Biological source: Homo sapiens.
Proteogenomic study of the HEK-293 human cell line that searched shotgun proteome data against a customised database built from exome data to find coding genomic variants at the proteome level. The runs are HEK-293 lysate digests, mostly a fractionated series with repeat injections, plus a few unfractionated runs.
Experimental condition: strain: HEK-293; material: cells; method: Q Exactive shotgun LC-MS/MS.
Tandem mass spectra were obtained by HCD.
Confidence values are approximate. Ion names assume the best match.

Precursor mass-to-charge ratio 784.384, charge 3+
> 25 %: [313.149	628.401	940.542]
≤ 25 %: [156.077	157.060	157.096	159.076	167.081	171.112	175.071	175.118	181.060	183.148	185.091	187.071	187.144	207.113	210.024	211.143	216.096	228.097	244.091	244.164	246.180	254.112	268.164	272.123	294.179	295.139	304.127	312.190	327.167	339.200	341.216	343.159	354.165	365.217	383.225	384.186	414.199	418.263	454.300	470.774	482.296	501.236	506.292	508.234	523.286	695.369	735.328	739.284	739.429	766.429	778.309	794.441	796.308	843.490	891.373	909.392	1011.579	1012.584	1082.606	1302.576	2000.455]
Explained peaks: 157.060 b2-H2O, 157.096 int PS-CO, 159.076 int SA, 167.081 int PS-H2O, 171.112 int GL, 175.071 b2, 183.148 int PI-CO, 185.091 int PS, 187.071 int GE, 211.143 int PI, 216.096 int SQ, 244.091 int DQ, 246.180 y2, 294.179 int PIT-H2O, 295.139 int PSQ-H2O, 304.127 b3-H2O, 312.190 int PIT, 313.149 int PSQ, 327.167 int SAAP, 339.200 int QPI, 383.225 int PITA, 384.186 int APSQ, 414.199 int DQGL, 418.263 y4, 470.774 y9++, 482.296 int PITAV, 506.292 y10++, 523.286 int PSQPI, 628.401 y6, 739.284 b7, 739.429 y7-NH3, 796.308 b8, 843.490 y8, 891.373 b9-H2O, 909.392 b9, 940.542 y9, 1011.579 y10, 1012.584 y10 M+1, 1082.606 y11
Top candidate: SSFSSDQGLGESSAAPSQPITAVK
Confidence: 90%
Competing matches: -
Monoisotopic mass: 2350.1288 Da
Explained intensity: 78%
Taxon: Homo sapiens
Measured neutral mass: 2350.130 Da